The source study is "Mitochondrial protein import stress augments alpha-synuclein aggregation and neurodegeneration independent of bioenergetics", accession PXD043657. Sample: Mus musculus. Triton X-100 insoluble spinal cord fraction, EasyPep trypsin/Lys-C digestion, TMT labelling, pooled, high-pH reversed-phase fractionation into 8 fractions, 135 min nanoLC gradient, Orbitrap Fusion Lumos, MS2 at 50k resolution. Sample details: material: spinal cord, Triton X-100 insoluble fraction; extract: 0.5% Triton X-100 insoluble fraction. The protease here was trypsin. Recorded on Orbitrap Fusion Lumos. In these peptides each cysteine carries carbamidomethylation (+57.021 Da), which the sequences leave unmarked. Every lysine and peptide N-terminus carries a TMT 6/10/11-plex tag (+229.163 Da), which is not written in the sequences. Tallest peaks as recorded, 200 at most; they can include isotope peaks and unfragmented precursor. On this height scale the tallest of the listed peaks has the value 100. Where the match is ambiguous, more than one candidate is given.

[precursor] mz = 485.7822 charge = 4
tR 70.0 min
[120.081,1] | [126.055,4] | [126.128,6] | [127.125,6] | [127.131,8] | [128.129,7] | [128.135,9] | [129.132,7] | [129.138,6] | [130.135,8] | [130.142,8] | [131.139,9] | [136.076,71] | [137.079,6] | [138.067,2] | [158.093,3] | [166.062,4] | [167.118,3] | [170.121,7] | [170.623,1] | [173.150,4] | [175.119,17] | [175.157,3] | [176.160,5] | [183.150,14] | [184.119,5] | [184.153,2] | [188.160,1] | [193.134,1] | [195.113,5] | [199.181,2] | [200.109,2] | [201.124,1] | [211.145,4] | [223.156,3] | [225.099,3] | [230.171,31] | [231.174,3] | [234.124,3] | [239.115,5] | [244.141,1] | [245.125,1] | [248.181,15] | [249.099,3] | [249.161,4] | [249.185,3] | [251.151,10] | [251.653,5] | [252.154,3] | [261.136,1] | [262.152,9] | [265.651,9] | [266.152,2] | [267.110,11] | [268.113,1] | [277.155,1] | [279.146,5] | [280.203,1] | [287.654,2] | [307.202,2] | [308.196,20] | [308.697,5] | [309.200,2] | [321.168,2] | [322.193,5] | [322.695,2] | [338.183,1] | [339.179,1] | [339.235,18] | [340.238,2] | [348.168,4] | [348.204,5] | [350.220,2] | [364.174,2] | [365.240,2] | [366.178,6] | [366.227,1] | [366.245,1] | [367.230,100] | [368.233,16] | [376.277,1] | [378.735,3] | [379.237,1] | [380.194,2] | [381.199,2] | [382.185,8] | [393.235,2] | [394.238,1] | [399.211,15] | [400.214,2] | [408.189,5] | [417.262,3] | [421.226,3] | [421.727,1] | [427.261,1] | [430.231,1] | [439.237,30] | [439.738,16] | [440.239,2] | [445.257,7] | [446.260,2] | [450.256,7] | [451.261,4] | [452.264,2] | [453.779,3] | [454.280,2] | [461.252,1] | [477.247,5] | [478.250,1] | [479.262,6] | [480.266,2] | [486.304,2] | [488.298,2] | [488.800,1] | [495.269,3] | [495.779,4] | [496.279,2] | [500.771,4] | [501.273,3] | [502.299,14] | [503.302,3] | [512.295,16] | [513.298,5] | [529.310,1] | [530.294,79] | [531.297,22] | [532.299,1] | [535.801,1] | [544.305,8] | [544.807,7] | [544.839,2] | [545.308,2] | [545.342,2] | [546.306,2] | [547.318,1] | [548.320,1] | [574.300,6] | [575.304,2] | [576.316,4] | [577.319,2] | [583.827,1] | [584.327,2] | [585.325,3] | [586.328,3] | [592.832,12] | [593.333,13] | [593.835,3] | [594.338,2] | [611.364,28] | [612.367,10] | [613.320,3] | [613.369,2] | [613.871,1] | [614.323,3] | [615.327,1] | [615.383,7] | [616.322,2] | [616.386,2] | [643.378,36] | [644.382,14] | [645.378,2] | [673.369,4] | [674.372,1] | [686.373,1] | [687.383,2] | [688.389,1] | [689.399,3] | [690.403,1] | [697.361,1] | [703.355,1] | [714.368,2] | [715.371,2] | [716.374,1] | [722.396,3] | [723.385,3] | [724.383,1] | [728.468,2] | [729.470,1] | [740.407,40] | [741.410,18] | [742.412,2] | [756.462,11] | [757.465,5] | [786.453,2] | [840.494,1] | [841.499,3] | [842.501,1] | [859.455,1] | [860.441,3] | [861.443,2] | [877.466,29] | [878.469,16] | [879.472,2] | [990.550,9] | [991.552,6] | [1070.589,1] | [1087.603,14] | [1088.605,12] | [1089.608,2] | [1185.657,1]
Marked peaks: reporter ion 126.13, reporter ion 127.13, reporter ion 127.13, reporter ion 128.13, reporter ion 128.14, reporter ion 129.13, reporter ion 129.14, reporter ion 130.14, reporter ion 130.14, reporter ion 131.14, immonium Y 136.08, immonium Y iso1 137.08, y1-NH3+ 158.09, int PP-CO 167.12, y1+ 175.12, int LP-CO 183.15, b1++ 184.12, int LP-CO iso1 184.15, int PP 195.11, y3++ 200.11, int LP 211.15, int IH-CO 223.16, int HS 225.10, whole tag 230.17, whole tag iso1 231.17, int HE-CO 239.12, y2-H2O+ 244.14, y2-NH3+ 245.13, int HE-H2O 249.10, int YL-CO 249.16, int IH 251.15, int IH iso1 252.15, y2+ 262.15, b2++ 265.65, b2++ iso1 266.15, int HE 267.11, int HE iso1 268.11, int YL 277.16, int LPP 308.20, int LPP iso1 309.20, b3++ 322.19, b3++ iso1 322.70, int IHS 338.18, a1+ 339.24, a1+ iso1 340.24, int HEV-H2O 348.17, int PIH 348.20, int VIH 350.22, int HEV 366.18, b1+ 367.23, b1+ iso1 368.23, b4++ 378.74, b4++ iso1 379.24, int IHE 380.19, y3-H2O+ 381.20, y3-NH3+ 382.19, y3+ 399.21, y3+ iso1 400.21, b5++ 427.26, y7-H2O++ 430.23, y7++ 439.24, y7++ iso1 439.74, y7++ iso2 440.24, int PPIH 445.26, int PPIH iso1 446.26, int PIHE 477.25, int PIHE iso1 478.25, int IHEV 479.26, int IHEV iso1 480.27, y4-NH3+ 495.27, y8++ 495.78, y8++ iso1 496.28, a2+ 502.30, a2+ iso1 503.30, y4+ 512.30, y4+ iso1 513.30, b2+ 530.29, b2+ iso1 531.30, b2+ iso2 532.30, y9++ 544.31, y9++ iso1 544.81, y9++ iso2 545.31, int PPIHE 574.30, int PPIHE iso1 575.30, int PIHEV 576.32, int PIHEV iso1 577.32, y10-H2O++ 583.83, y10-H2O++ iso1 584.33, y10++ 592.83, y10++ iso1 593.33, y10++ iso2 593.84, y10++ iso3 594.34, y5+ 611.36, y5+ iso1 612.37, y5+ iso2 613.37, a3+ 615.38, a3+ iso1 616.39, b3+ 643.38, b3+ iso1 644.38, int PPIHEV 673.37, int PPIHEV iso1 674.37, int PIHEVI 689.40, int PIHEVI iso1 690.40, y6-H2O+ 722.40, y6-NH3+ 723.39, y6-NH3+ iso1 724.38, a4+ 728.47, a4+ iso1 729.47, y6+ 740.41, y6+ iso1 741.41, y6+ iso2 742.41, b4+ 756.46, b4+ iso1 757.47, y7-H2O+ 859.46, y7-NH3+ 860.44, y7-NH3+ iso1 861.44, y7+ 877.47, y7+ iso1 878.47, y7+ iso2 879.47, y8+ 990.55, y8+ iso1 991.55, y9+ 1087.60, y9+ iso1 1088.61, y9+ iso2 1089.61
Best hit: HYLLPPIHEVIHSR
Match probability: 99%
Modified residues: only the fixed ones; Monoisotopic mass: 1939.0995 Da; Intensity explained: 85%; Cleavages seen: 13 of 13; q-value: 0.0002; Species: Mus musculus; Neutral mass: 1939.100 Da; Stretches of unproven order: none